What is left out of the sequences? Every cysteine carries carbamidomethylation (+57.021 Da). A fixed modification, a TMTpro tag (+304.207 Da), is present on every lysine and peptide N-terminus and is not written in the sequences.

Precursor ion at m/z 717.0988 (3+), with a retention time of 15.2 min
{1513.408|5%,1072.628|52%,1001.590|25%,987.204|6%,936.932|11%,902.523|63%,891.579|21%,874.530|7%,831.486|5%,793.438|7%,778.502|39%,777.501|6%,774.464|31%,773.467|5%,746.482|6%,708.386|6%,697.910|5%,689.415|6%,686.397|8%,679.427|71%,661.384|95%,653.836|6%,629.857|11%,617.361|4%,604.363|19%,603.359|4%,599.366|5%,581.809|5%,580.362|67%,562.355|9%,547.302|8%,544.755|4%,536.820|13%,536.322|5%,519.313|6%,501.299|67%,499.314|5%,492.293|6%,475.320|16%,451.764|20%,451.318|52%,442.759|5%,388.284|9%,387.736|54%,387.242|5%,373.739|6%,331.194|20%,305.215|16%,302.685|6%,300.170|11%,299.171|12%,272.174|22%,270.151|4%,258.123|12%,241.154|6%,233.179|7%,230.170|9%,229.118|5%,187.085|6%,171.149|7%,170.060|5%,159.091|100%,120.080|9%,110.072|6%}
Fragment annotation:
  159.091 immonium W
  229.118 VE internal
  258.123 AW internal
  272.174 WL-CO internal
  299.171 GLQ internal
  300.170 WL internal
  305.215 cleaved tag
  451.318 y1
  475.320 b2
  562.355 y2-H2O
  580.362 y2
  604.363 b3
  661.384 b4
  679.427 y3
  773.467 y11²⁺
  774.464 b5
  778.502 y4
  874.530 a6
  891.579 y5
  902.523 b6
  1001.590 b7
  1072.628 b8
Likeliest peptide: GLEGLQVAWLVVEK - 99%
Chemical formula: C88[13C]14H167N19[15N]4O26 | Calculated monoisotopic mass: 2148.2804 Da | Backbone bonds with an ion: 12 of 13 | Protein: Mitogen-activated protein kinase kinase kinase 20 (MAP3K20, Q9NYL2) | Location: 208-221 | Observed mass: 2148.275 Da | Stretches of unproven order: G1-L2

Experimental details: Sample source (organism): Homo sapiens. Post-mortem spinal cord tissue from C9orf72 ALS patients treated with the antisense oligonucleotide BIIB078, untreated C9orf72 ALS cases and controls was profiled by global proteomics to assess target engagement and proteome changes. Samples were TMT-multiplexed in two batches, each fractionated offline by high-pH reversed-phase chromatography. Cleaved with trypsin. Instrument used: Orbitrap Astral. Fragmentation used: HCD.